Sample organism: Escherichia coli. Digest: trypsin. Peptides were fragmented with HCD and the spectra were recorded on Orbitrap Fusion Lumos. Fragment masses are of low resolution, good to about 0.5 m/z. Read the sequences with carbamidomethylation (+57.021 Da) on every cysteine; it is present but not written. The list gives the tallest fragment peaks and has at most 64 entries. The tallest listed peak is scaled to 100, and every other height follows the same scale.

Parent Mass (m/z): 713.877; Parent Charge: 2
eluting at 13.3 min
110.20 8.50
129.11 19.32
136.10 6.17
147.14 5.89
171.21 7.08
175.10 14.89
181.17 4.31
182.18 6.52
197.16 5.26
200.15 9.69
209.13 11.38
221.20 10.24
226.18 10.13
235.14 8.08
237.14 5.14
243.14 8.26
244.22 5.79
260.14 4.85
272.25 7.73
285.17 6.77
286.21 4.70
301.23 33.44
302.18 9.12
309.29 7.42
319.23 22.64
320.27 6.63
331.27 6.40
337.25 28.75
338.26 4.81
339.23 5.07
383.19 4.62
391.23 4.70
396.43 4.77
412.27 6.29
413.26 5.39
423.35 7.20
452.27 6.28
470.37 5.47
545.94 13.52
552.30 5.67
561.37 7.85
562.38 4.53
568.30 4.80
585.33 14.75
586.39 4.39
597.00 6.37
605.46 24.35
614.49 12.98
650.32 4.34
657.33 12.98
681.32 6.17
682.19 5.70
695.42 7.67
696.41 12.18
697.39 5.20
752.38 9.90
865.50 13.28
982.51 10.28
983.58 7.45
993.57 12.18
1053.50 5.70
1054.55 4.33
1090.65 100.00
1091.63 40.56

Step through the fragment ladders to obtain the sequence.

Precursor neutral mass is 1425.739 Da (m/z 713.877, charge state 2+).

y-ion ladder, read starting at the C-terminus, from H2O plus a proton (19.018):
y1 175.10: +156.08 = R
y3 423.35: +248.25 = possibly F + T, or M(+15.99) + T
y4 552.30: +128.95 = E
y5 681.32: +129.02 = E
y6 752.38: +71.06 = A
y7 865.50: +113.12 = L/I
y8 993.57: +128.07 = K/Q
y9 1090.65: +97.08 = P
Gap from the last y ion to MH+: 336.10 = a gap (residues unknown)

Beginning at a proton (1.007), read the b ions from the N-terminus:
b2 200.15: +199.14 = possibly A + K/Q
b3 337.25: +137.10 = H
b5 562.38: +225.13 = possibly K/Q + P

Reading, N- to C-terminus: <gap 199.14>HP(K/Q)LAEE<gap 248.25>R (unresolved stretches are given as masses). Any L could be I.

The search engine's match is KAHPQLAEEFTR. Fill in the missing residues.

199.14 = KA (calculated 199.132)
248.25 = FT (calculated 248.116)
The whole peptide comes to 1425.736 Da, against 1425.739 measured.

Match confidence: 99%
Labelled peaks: 175.10 y1; 423.35 y3; 552.30 y4; 681.32 y5; 752.38 y6; 865.50 y7; 993.57 y8; 1090.65 y9; 545.94 y9++; 614.49 y10++; 200.15 b2; 337.25 b3; 562.38 b5; 605.46 y10-H2O++; 182.18 b2-H2O; 319.23 b3-H2O; 657.33 b6-H2O; 309.29 a3; 110.20 imm. H; 1091.63 y9 isotope